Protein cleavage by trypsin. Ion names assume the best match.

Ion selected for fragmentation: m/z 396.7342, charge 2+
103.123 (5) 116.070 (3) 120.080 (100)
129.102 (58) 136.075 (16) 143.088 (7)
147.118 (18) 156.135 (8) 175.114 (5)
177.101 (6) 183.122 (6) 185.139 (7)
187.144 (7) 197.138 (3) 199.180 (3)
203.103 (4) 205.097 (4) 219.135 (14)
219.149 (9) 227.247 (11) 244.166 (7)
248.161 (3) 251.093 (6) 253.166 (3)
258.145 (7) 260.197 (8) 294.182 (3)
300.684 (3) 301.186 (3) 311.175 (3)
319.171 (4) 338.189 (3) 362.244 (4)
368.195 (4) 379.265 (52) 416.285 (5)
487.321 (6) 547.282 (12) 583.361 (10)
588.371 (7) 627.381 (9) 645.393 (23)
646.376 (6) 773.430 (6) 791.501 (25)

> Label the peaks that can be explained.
[(120.080, "immonium F"), (129.102, "y1-H2O"), (645.393, "y7"), (627.381, "y7-H2O"), (260.197, "y2"), (588.371, "y6"), (244.166, "y5(2+)"), (177.101, "a2"), (487.321, "y5"), (416.285, "y4"), (205.097, "b2")]

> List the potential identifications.
FGTAGVLK (prob. 98%)

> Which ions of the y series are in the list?
y2, y4, y5, y6 and y7.

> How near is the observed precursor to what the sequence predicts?
-0.4 ppm, based on a calculated m/z of 396.7343.

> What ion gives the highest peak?
m/z 120.080 is labelled immonium F, which refers to the immonium ion of phenylalanine.

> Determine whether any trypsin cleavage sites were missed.
Missed cleavages: none.